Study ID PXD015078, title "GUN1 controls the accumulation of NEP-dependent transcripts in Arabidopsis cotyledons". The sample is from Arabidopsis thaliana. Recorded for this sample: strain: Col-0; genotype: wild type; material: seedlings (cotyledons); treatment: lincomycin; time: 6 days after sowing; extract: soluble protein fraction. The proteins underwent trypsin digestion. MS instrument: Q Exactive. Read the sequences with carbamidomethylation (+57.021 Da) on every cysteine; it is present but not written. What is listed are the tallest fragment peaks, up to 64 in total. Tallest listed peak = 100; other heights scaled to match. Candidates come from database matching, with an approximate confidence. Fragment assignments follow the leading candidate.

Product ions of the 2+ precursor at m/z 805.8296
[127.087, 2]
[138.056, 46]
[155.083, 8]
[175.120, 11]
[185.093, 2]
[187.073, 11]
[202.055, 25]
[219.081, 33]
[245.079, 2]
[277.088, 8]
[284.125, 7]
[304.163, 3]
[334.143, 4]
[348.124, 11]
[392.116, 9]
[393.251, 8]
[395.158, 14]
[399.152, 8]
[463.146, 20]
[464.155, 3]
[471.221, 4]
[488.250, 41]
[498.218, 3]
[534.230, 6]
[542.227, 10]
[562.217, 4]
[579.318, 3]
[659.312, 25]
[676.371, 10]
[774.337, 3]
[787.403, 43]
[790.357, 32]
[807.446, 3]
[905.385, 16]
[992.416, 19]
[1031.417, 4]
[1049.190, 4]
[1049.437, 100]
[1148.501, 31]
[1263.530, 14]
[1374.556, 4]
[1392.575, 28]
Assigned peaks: y1 +R 175.120 | y2 +E 304.163 | y4 +PS 488.250 | y6 +GN 659.312 | y7 +M 790.357 | y8 +D 905.385 | y9 +S 992.416 | y10 +G 1049.437 | y11 +V 1148.501 | y12 +D 1263.530 | y13 +E 1392.575 | b2 +AM[+15.9949] 219.081 | b3 +E 348.124 | b4 +D 463.146 | b5 +V 562.217 | y4-NH3 471.221 | y10-H2O 1031.417 | y13-H2O 1374.556 | b2-CH4SO 155.083 | b3-CH4SO 284.125 | b4-CH4SO 399.152 | b5-CH4SO 498.218 | int PS 185.093 | int ED 245.079 | int M[+15.9949]E 277.088 | int M[+15.9949]ED 392.116
Candidate: AM[+15.9949]EDVGSDMGNPSER
Posterior probability: 0.99
Modifications: oxidation on M2
Formula: C61H99N19O28S2
Error: +6.1 ppm
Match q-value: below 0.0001
Source protein: Peptidyl-prolyl cis-trans isomerase CYP19-3 (CYP19-3, Q38867)
Stretches of unproven order: A1-M2, G10-N11, P12-S13